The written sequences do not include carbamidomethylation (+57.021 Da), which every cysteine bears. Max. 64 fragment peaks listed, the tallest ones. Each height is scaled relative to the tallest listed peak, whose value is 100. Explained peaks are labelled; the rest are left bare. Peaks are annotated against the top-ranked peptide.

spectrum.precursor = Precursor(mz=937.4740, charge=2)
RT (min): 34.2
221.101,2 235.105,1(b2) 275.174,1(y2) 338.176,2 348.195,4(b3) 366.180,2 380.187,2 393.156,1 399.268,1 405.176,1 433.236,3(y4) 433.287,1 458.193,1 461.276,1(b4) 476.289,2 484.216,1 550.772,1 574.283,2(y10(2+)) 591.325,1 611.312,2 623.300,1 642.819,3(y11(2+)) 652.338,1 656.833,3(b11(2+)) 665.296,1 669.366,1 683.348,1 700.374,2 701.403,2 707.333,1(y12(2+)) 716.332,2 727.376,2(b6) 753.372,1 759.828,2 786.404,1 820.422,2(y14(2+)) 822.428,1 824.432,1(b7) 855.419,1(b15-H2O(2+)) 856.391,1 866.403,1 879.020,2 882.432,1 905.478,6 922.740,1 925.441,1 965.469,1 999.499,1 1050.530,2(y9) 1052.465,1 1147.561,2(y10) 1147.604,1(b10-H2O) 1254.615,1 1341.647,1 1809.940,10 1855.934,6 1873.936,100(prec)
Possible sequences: {"AYLLEHPEVLM[+15.9949]EASQK": "99%"}
Modifications: oxidation on M11
Formula: C83H132N20O27S
Theoretical neutral mass: 1872.9292 Da
Precursor error: +2.3 ppm
Explained intensity: 64%
Bond coverage: 9 of 15
Protein match: Outer membrane protein (CCNA_01956, A0A0H3C8M2)
Protein positions: 39-54
Organism: Caulobacter vibrioides

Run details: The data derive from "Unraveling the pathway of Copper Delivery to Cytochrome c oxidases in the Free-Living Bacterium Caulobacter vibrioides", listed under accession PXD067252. The sample was taken from Caulobacter vibrioides NA1000. Recorded for this sample: strain: NA1000; material: whole cells. Cleavage enzyme: trypsin. Source instrument: timsTOF Pro.